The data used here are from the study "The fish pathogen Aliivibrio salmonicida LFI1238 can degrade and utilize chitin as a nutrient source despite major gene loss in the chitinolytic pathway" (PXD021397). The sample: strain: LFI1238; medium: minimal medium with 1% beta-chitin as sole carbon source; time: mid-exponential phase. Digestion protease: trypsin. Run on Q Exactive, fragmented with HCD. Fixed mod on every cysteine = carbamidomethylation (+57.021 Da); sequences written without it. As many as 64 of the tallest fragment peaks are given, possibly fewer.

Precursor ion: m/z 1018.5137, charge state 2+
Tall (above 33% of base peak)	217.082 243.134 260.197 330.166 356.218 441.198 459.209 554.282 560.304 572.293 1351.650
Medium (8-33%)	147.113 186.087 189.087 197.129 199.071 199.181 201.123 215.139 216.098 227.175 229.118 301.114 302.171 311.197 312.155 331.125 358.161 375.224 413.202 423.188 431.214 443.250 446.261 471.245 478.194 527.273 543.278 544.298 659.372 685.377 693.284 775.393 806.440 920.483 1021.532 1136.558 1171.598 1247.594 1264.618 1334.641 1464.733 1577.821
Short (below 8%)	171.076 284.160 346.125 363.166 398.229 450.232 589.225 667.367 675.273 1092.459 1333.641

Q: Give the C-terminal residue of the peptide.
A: Residue: lysine (K).

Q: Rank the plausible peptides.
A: TDLELISQDTNFVNADLK - 99%

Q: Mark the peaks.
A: 147.11 y1 | 186.09 int NA | 189.09 a2 | 199.07 b2-H2O | 199.18 int LI-CO | 201.12 int IS | 215.14 int LE-CO | 216.10 int SQ | 217.08 b2 | 227.18 int LI | 229.12 int DL | 243.13 int LE | 260.20 y2 | 301.11 int NAD | 302.17 a3 | 312.16 b3-H2O | 330.17 b3 | 331.13 int SQD | 356.22 int LEL | 358.16 int DLE | 363.17 int TNF | 375.22 y3 | 431.21 a4 | 441.20 b4-H2O | 443.25 int ELIS | 446.26 y4 | 459.21 b4 | 471.25 int DLEL | 478.19 int DTNF | 543.28 y5-NH3 | 544.30 a5 | 554.28 b5-H2O | 560.30 y5 | 572.29 b5 | 659.37 y6 | 667.37 b6-H2O | 685.38 b6 | 806.44 y7 | 920.48 y8 | 1021.53 y9 | 1136.56 y10 | 1247.59 y11-NH3 | 1264.62 y11 | 1333.64 y12-H2O | 1351.65 y12 | 1464.73 y13 | 1577.82 y14

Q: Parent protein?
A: Lipoprotein (VSAL_I2040, B6EHR3), residues 128 to 145.

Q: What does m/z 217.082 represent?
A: The identity of the m/z 217.082 peak is b2: the first 2 residues (TD), charge 1+.